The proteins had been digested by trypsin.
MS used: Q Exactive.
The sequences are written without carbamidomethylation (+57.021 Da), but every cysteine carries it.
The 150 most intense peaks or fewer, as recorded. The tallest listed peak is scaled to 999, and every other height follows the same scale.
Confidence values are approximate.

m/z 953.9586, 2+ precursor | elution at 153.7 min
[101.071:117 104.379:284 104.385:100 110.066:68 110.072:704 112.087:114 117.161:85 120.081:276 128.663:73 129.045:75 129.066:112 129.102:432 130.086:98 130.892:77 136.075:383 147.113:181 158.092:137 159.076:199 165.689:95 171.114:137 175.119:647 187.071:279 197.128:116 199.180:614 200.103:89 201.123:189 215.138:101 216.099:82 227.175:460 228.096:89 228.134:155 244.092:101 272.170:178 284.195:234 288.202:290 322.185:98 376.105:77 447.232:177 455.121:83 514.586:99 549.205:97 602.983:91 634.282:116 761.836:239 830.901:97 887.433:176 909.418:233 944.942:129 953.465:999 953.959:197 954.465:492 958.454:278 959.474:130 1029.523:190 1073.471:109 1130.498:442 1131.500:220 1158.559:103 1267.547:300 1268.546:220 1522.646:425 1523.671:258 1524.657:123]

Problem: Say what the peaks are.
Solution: y1 175.12, y2 288.20, y7 958.45, y8 1073.47, y9 1130.50, y10 1267.55, y10++ 634.28, y13 1522.65, y13++ 761.84, b2 227.18, b3 284.20, y1-NH3 158.09, a2 199.18, precursor-H2O++ 944.94, precursor++ 953.96, int. GT 159.08, int. LG 171.11, int. DA 187.07, int. GDA 244.09, imm H 110.07, imm R-NH3 112.09, imm F 120.08, imm Y 136.08, y9 iso1 1131.50, y10 iso1 1268.55

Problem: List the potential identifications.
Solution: LLGTPSAHGDAYCFELR 0.99